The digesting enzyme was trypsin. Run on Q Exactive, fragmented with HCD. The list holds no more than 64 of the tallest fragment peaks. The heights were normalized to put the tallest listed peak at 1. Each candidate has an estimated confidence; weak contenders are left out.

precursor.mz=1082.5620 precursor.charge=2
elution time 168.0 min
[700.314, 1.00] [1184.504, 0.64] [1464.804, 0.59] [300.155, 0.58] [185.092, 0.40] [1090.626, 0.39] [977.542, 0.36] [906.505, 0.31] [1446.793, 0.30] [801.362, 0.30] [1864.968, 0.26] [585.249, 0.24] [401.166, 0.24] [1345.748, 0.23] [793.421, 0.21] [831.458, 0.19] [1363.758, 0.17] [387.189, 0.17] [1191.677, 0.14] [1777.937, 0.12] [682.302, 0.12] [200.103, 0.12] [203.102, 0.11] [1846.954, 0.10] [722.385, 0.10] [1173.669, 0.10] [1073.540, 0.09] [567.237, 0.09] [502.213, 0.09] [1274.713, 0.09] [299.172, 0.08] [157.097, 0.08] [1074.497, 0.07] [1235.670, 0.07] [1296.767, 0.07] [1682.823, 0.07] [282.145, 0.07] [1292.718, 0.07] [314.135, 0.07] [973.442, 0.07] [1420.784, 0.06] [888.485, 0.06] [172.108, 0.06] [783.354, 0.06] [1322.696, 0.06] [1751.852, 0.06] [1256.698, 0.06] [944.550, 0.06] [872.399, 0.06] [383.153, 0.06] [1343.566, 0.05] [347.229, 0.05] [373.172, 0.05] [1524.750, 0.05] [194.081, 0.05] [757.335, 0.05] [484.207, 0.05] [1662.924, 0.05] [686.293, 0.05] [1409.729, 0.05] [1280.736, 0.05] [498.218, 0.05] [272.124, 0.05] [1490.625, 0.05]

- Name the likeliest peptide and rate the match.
  LASEAIHALALTTATPTDSPSP
P(correct): 99%
Close rivals: -

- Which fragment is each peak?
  {"y7+": 700.314, "b15+": 1464.804, "y3+": 300.155, "y2-H2O+": 185.092, "b11+": 1090.626, "b10+": 977.542, "b9+": 906.505, "b15-H2O+": 1446.793, "y8+": 801.362, "b19+": 1864.968, "y6-H2O+": 585.249, "PTDS internal": 401.166, "b14-H2O+": 1345.748, "b8+": 793.421, "b14+": 1363.758, "y4+": 387.189, "b12+": 1191.677, "b18+": 1777.937, "y7-H2O+": 682.302, "y2+": 203.102, "b19-H2O+": 1846.954, "b7+": 722.385, "b12-H2O+": 1173.669, "y5+": 502.213, "b13-H2O+": 1274.713, "y11+": 1074.497, "y3-H2O+": 282.145, "b13+": 1292.718, "PTD internal": 314.135, "y10+": 973.442, "b9-H2O+": 888.485, "y8-H2O+": 783.354, "y9+": 872.399, "y5-H2O+": 484.207, "b17+": 1662.924, "PTDSP internal": 498.218, "SPS internal": 272.124}

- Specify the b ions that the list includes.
  b7, b8, b9, b10, b11, b12, b13, b14, b15, b17, b18 and b19.